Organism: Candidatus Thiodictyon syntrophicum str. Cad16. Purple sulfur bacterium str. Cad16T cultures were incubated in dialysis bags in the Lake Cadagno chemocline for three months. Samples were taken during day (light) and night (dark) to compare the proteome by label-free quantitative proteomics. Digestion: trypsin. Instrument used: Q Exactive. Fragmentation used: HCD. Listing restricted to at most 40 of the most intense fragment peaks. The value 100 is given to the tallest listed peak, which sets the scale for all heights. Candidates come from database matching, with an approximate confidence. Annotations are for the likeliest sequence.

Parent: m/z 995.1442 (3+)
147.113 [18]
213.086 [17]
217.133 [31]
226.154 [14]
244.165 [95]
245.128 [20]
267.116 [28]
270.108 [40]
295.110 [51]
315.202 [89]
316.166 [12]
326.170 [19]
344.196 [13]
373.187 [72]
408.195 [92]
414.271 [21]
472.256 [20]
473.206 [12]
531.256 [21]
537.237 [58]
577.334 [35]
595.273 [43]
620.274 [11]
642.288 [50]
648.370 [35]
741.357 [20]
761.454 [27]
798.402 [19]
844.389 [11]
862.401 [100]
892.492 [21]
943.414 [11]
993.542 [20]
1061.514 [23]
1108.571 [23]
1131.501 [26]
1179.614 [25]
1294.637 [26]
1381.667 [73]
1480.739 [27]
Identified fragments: 147.11 = y1, 213.09 = internal PD, 217.13 = internal PF-CO, 226.15 = y2-H2O, 244.17 = y2, 245.13 = internal PF, 267.12 = a2, 270.11 = internal PGD, 295.11 = b2, 315.20 = y3, 326.17 = internal PDL, 344.20 = b3-CH4SO, 373.19 = internal PFQ, 408.20 = b3, 414.27 = y4, 472.26 = internal PFQV, 537.24 = b4, 577.33 = y5, 595.27 = internal PDLPGD, 642.29 = internal PGDPFQ, 648.37 = y6, 761.45 = y7, 798.40 = b7-CH4SO, 844.39 = b7-H2O, 862.40 = b7, 892.49 = y8, 993.54 = y9, 1061.51 = y20(2+), 1108.57 = y10, 1131.50 = b10, 1179.61 = y11, 1294.64 = y12, 1381.67 = y13, 1480.74 = y14
Peptide: M[+15.9949]FIEPDLPGDPFQVSDADTMLAYVAPK, near certain, 99%
Modified residues: oxidation on M1; Elemental formula: C135H203N29O43S2; Theoretical neutral mass: 2982.4031 Da; Share of listed intensity explained: 94%; Backbone bonds with an ion: 19 of 26; Protein match: Glutathione peroxidase (THSYN_16975, A0A2K8UAA4); Position in protein: 140-166; Taxon: Candidatus Thiodictyon; Order taken from the database: M1-F2, P5-L7, P8-D10, P11-Q13